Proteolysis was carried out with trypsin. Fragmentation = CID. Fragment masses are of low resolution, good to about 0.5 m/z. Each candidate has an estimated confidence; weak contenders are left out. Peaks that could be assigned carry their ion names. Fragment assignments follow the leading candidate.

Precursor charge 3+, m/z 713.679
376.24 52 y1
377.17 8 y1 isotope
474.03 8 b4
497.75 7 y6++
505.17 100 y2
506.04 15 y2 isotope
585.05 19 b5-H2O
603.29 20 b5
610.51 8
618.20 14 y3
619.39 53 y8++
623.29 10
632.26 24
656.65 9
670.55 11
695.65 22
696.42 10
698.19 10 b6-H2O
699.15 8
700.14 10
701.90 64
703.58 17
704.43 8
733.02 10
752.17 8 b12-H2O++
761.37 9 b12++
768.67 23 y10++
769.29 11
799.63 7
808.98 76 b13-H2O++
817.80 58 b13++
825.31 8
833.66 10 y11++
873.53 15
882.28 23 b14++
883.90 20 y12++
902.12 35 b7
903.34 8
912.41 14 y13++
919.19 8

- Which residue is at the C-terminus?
  Lysine, i.e. K.

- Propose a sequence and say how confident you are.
  * (ac)-SWGTELWDQFDNLEK(tmt) (0.99)

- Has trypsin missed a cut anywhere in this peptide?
  No.

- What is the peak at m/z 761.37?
  m/z 761.37 is due to b12++, that is, the first 12 residues (SWGTELWDQFDN), charge 2+.

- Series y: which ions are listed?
  y1, y2, y3, y6, y8, y10, y11, y12 and y13.

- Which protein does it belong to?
  Formin-binding protein 1 (Fnbp1, Q80TY0), residues 2 to 16.